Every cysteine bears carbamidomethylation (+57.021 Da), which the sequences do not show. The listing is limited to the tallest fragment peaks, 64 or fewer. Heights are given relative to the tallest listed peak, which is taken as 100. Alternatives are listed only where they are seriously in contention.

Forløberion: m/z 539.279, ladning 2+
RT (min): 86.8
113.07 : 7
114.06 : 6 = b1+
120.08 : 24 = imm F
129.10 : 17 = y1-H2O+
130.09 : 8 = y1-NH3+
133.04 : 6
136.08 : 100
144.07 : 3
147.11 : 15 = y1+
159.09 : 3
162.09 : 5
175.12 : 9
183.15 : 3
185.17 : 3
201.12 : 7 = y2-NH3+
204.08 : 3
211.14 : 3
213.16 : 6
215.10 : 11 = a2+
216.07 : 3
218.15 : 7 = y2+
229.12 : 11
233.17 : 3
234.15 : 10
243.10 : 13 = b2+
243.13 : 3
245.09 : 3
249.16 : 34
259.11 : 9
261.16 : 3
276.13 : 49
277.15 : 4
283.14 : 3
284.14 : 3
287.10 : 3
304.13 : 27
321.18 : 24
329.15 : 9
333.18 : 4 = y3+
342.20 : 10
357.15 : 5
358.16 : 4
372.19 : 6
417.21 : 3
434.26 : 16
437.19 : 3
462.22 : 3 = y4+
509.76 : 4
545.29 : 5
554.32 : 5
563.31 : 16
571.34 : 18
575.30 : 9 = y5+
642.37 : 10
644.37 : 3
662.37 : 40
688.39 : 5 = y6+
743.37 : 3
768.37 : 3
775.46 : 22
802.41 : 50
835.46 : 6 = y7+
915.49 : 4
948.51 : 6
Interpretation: [+42.0106]-AEFILEDAK
Chance of being right: 0.70
Not ruled out: none of these, 0.30
Measured neutral mass: 1076.543 Da

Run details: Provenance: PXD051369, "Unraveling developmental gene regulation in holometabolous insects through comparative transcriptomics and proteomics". Origin (species): Bombyx mori. Experimental condition: material: whole animal; time: pupa, day 3 post-pupation; stage: pupa. Protein digestion was performed with trypsin. Mass spectrometer Orbitrap Exploris 480, fragmentation HCD.